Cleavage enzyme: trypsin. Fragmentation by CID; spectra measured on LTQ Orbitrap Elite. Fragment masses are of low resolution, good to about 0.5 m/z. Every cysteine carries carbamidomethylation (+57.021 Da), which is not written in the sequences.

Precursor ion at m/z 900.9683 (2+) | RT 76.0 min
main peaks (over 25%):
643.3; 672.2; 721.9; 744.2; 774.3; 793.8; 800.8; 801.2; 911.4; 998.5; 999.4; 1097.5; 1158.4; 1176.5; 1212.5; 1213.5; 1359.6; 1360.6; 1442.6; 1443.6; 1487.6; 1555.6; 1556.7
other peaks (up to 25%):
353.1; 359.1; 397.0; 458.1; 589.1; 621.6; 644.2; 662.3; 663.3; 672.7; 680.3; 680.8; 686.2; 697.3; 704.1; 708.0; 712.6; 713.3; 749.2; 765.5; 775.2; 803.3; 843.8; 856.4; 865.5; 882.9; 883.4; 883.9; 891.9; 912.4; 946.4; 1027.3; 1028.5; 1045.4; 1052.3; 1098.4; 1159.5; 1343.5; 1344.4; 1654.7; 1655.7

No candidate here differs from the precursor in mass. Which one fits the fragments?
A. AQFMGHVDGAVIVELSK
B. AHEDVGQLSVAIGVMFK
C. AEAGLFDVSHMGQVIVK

C fits best. Counting the matched b and y ions gives 7 for A, 3 for B and 24 for C.

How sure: 99%
Fragment matches:
359.1 y3
458.1 y4
589.1 b6
643.3 y6
644.2 y6 isotope
672.2 b13++
680.3 y12++
686.2 b7-H2O
704.1 b7
721.9 b14++
765.5 y14++
774.3 y7
775.2 y7 isotope
800.8 y15++
803.3 b8
856.4 y16-H2O++
865.5 y16++
891.9 precursor-H2O++
911.4 y8
912.4 y8 isotope
998.5 y9
999.4 y9 isotope
1027.3 b10
1028.5 b10 isotope
1097.5 y10
1098.4 y10 isotope
1158.4 b11
1159.5 b11 isotope
1212.5 y11
1213.5 y11 isotope
1343.5 b13
1344.4 b13 isotope
1359.6 y12
1360.6 y12 isotope
1442.6 b14
1443.6 b14 isotope
1555.6 b15
1654.7 b16
1655.7 b16 isotope